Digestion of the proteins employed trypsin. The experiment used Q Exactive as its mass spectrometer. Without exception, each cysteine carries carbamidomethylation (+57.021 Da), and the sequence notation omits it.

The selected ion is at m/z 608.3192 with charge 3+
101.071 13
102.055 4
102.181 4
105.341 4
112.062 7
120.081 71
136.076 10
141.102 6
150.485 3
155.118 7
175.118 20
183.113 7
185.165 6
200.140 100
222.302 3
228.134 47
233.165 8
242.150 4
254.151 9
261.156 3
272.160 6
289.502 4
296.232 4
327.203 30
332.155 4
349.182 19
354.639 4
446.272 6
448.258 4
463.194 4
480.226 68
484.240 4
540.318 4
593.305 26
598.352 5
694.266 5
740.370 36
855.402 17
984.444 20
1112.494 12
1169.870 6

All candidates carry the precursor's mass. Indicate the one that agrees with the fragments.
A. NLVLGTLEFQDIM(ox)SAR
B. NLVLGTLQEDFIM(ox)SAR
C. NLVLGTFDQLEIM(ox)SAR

Answer: B, NLVLGTLQEDFIM(ox)SAR.

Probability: 0.99
Peak labels: y1 175.118, y4 480.226, y5 593.305, y6 740.370, y7 855.402, y8 984.444, y9 1112.494, b2 228.134, b3 327.203, b6 598.352, y4-NH3 463.194, a2 200.140, internal LQ 242.150, internal LGT-H2O 254.151, internal LGT 272.160, Q immonium 101.071, E immonium 102.055, F immonium 120.081